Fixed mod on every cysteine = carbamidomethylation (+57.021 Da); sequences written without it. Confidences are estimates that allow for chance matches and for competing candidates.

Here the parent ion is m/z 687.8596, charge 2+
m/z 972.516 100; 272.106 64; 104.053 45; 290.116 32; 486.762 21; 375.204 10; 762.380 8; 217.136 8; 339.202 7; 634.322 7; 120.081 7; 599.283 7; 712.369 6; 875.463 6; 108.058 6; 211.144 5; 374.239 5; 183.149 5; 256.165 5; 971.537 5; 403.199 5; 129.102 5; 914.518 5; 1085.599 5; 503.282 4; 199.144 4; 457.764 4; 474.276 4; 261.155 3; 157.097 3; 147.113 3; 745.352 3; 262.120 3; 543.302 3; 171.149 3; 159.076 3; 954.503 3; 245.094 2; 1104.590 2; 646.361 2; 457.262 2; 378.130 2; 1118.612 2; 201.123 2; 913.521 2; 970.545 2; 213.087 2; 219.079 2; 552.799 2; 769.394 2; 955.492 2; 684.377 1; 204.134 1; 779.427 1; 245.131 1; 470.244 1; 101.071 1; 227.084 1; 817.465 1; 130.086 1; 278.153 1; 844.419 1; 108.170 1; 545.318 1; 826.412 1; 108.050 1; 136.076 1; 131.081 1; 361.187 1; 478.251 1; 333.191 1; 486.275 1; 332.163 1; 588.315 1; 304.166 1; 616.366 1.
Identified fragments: 101.071 -> imm(Q) | 104.053 -> imm(M) | 129.102 -> y1-H2O | 130.086 -> y1-NH3 | 131.081 -> a2 | 147.113 -> y1 | 159.076 -> b2 | 183.149 -> IP-CO internal | 204.134 -> y2 | 211.144 -> IP internal | 217.136 -> MI-CO internal | 219.079 -> SM internal | 245.131 -> MI internal | 261.155 -> y3 | 262.120 -> a3 | 272.106 -> b3-H2O | 290.116 -> b3 | 332.163 -> SMI internal | 339.202 -> PLQ internal | 374.239 -> y4 | 375.204 -> a4 | 403.199 -> b4 | 470.244 -> PLQM internal | 478.251 -> y9-NH3++ | 486.762 -> y9++ | 503.282 -> y5 | 543.302 -> y10++ | 599.283 -> PLQME internal | 634.322 -> y6 | 712.369 -> PLQMEL internal | 745.352 -> y7-NH3 | 762.380 -> y7 | 875.463 -> y8 | 954.503 -> y9-H2O | 955.492 -> y9-NH3 | 972.516 -> y9 | 1085.599 -> y10
Peptide candidates: {"ASMIPLQMELGGK": "99%"}
Monoisotopic mass: 1373.7047 Da
Precursor mass error: -0.0 ppm
Neutral mass: 1373.705 Da
Order taken from the database: A1-S2
Probably mixed in: GVVFGPGLTAPVMK (2+, m/z 686.89): 157.097 -> b2 | 256.165 -> b3 | 278.153 -> y2 | 474.276 -> y4 | 646.361 -> y6 | 913.521 -> y9

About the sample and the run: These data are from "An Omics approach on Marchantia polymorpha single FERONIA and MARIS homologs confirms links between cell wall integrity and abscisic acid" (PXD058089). Origin (species): Marchantia polymorpha. The sample: run type: fraction series; material: thallus with rhizoids; pooled conditions: Tak-1, Tak-2, Mpfer-1, Mpmri-1; extract: strong cation exchange fractionation; fraction: SCX fraction 6. Proteins were subjected to digestion with trypsin. The fragmentation method was HCD, and the measurements were made on Q Exactive Plus.